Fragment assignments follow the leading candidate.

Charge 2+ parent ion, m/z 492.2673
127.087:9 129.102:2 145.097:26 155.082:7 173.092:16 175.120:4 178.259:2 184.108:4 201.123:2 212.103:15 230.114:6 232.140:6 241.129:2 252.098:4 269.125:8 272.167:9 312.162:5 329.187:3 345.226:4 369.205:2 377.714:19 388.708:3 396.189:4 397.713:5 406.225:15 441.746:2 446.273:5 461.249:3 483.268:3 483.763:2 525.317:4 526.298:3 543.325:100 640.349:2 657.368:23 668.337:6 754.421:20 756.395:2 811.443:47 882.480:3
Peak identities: 175.120 y1 +R; 232.140 y2 +G; 345.226 y3 +L; 446.273 y4 +T; 543.325 y5 +P; 272.167 y5^2; 657.368 y6 +N; 329.187 y6^2; 754.421 y7 +P; 377.714 y7^2; 811.443 y8 +G; 406.225 y8^2; 882.480 y9 +A; 441.746 y9^2; 173.092 b2 +TA; 230.114 b3 +G; 525.317 y5-H2O; 526.298 y5-NH3; 369.205 y7-NH3^2; 397.713 y8-NH3^2; 155.082 b2-H2O; 212.103 b3-H2O; 145.097 a2; 483.268 parent-H2O^2; 269.125 int. GPN
Top candidate: TAGPNPTLGR
Assignment confidence: 0.99
Other candidates: none
Mods: none
Molecular formula: C41H70N14O14
Share of listed intensity explained: 87%
Cleavages seen: 9 of 9
From protein: Homeobox protein TGIF1 (TGIF1, Q15583)
Measured neutral mass: 982.520 Da
Order taken from the database: none

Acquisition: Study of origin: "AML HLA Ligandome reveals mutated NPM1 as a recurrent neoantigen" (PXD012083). Organism of origin: Homo sapiens. Conditions of this sample: clinical group: acute myeloid leukemia; extract: HLA-bound peptides (immunoprecipitation). Was there a digestion step? No, the peptides were measured without protease treatment. How were the ions fragmented? By HCD.